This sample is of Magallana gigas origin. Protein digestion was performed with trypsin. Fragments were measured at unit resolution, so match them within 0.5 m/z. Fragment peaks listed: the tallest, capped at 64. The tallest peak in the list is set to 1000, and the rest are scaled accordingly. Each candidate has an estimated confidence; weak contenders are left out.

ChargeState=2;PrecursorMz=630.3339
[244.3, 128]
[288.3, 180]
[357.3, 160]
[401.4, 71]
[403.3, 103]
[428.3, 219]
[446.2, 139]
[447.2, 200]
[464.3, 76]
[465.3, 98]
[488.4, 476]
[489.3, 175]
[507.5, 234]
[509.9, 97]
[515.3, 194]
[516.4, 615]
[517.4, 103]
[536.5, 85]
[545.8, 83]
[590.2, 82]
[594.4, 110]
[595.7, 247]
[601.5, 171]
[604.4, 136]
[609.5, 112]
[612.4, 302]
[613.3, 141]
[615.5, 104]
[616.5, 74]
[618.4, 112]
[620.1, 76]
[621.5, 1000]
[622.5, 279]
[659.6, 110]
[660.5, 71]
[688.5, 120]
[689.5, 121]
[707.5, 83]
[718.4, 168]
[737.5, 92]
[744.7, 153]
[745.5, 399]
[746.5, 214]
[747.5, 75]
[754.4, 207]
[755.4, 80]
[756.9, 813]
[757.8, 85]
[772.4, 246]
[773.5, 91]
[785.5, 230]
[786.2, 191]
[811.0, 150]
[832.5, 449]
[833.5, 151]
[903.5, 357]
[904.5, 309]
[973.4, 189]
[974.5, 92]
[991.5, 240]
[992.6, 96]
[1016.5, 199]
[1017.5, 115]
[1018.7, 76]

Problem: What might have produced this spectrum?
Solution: DLQASGSLPFPK, probability 99%

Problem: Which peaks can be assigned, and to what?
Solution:
mz,ion
244.3,y2
357.3,b3
428.3,b4
488.4,y4
489.3,y4 iso1
515.3,b5
516.4,y10²⁺
601.5,y5
621.5,parent-H2O²⁺
688.5,y6
745.5,y7
746.5,y7 iso1
754.4,b8-H2O
772.4,b8
773.5,b8 iso1
832.5,y8
833.5,y8 iso1
903.5,y9
1016.5,b10
1017.5,b10 iso1

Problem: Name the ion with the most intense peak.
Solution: The peak at m/z 621.5 is assigned to parent-H2O²⁺, which represents the whole peptide after loss of water.

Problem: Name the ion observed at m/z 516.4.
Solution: m/z 516.4: y10²⁺, the last 10 residues (QASGSLPFPK), charge 2+.